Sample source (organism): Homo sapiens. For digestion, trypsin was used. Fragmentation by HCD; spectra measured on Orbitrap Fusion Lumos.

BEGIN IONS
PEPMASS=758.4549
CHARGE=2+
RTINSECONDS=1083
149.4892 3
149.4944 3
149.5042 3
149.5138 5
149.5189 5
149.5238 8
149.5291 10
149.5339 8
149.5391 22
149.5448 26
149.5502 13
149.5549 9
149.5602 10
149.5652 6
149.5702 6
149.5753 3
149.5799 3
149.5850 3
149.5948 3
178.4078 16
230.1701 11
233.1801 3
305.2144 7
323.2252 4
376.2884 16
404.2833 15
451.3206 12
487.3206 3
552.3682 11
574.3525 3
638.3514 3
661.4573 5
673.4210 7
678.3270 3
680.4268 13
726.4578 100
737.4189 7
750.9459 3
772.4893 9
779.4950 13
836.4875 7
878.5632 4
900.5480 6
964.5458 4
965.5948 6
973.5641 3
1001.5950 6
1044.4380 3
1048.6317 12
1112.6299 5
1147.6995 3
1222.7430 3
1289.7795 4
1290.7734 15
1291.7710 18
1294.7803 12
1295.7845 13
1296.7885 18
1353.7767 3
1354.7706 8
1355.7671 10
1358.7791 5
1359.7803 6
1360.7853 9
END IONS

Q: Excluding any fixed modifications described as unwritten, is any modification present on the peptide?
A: Yes (a TMTpro tag on the N-terminus, oxidation on M2 and a TMTpro tag on K8).

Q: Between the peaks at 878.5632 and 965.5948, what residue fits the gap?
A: The match is serine (S): gap 87.0316, residue mass 87.0320.

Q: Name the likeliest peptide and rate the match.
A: [+304.2071]-VM[+15.9949]SVVQTK[+304.2071] (0.99)

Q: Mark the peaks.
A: tag ion = 305.2144; a1 = 376.2884; b1 = 404.2833; y1 = 451.3206; b2-64 = 487.3206; y2 = 552.3682; b3-64 = 574.3525; b3 = 638.3514; b4-64 = 673.4210; y3 = 680.4268; precursor-64^2 = 726.4578; b4 = 737.4189; b5-64 = 772.4893; y4 = 779.4950; b5 = 836.4875; y5 = 878.5632; b6-64 = 900.5480; b6 = 964.5458; y6 = 965.5948; b7-64 = 1001.5950; y7-64 = 1048.6317; y7 = 1112.6299

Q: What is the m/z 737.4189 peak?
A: Assignment for m/z 737.4189: b4, i.e. the first 4 residues (VMSV), charge 1+.